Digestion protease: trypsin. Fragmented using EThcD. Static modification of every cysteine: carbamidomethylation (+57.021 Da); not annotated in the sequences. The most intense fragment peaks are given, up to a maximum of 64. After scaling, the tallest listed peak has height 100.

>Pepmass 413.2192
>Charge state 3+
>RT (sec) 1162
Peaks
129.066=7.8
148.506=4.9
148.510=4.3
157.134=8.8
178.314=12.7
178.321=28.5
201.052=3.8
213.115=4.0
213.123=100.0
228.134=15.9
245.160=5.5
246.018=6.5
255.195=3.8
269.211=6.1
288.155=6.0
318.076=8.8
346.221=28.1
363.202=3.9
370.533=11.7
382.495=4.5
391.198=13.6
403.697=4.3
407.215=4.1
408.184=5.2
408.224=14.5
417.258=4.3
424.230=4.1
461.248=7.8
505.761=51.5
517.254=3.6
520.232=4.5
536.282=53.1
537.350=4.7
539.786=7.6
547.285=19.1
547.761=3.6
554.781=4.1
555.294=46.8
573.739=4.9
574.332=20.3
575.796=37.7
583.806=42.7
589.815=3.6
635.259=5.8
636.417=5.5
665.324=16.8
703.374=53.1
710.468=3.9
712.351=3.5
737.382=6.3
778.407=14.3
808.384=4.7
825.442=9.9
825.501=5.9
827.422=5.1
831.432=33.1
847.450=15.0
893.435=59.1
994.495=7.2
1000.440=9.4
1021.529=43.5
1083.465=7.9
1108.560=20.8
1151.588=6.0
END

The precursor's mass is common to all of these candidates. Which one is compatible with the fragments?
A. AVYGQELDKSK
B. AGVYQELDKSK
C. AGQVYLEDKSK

Candidate B: AGVYQELDKSK.

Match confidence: almost certain
Explained peaks: b2 (129.066) | b3 (228.134) | c3 (245.160) | z3 (346.221) | a4 (363.202) | y9+++ (370.533) | b4 (391.198) | precursor-H2O+++ (407.215) | c4 (408.224) | y7++ (424.230) | z4 (461.248) | y8++ (505.761) | c5 (536.282) | z9++ (547.285) | c10++ (554.781) | y9++ (555.294) | z5 (574.332) | z10++ (575.796) | y10++ (583.806) | c6 (665.324) | z6 (703.374) | c7 (778.407) | z7 (831.432) | y7 (847.450) | c8 (893.435) | z8 (994.495) | c9 (1021.529) | c10 (1108.560) | z10+H (1151.588)